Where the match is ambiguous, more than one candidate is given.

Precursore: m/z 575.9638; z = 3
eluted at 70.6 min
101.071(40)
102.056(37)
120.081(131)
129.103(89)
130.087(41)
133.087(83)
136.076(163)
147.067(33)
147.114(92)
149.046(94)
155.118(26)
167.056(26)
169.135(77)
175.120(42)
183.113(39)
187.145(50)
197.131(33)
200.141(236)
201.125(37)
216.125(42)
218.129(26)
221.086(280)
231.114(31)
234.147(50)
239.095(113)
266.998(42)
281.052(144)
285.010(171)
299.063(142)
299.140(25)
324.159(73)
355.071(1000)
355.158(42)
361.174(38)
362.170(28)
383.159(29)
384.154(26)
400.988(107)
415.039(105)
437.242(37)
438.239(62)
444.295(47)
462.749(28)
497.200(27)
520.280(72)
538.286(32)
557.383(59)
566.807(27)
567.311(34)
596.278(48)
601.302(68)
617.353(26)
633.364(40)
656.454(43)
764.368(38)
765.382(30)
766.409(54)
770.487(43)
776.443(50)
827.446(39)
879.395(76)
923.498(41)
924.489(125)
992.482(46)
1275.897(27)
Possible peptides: {"PVPPELTLDYYGFSK": "near certain, 99%"}
Mods: none; Monoisotopic mass: 1724.8661 Da; Bond coverage: 10 of 14; Species: Saccharomyces cerevisiae; Stretches of unproven order: P1-V2, P3-E5, G12-F13
Annotated peaks: y1 147.11; y2 234.15; y4 438.24; y5 601.30; y6 764.37; y7 879.40; y8 992.48; y13(2+) 765.38; b2 197.13; b5 520.28; b6 633.36; y1-H2O 129.10; y1-NH3 130.09; a2 169.14; Imm-E 102.06; Imm-F 120.08; Imm-Y 136.08

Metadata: In terms of species, the sample is from Saccharomyces cerevisiae. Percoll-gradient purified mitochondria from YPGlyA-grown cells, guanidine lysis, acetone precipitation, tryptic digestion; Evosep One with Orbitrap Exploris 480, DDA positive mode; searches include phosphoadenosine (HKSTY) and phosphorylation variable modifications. Conditions of this sample: material: mitochondria; genotype: wild type; method: Orbitrap Exploris 480, DDA positive mode. The peptides come from proteins digested with trypsin. Frag. method: HCD.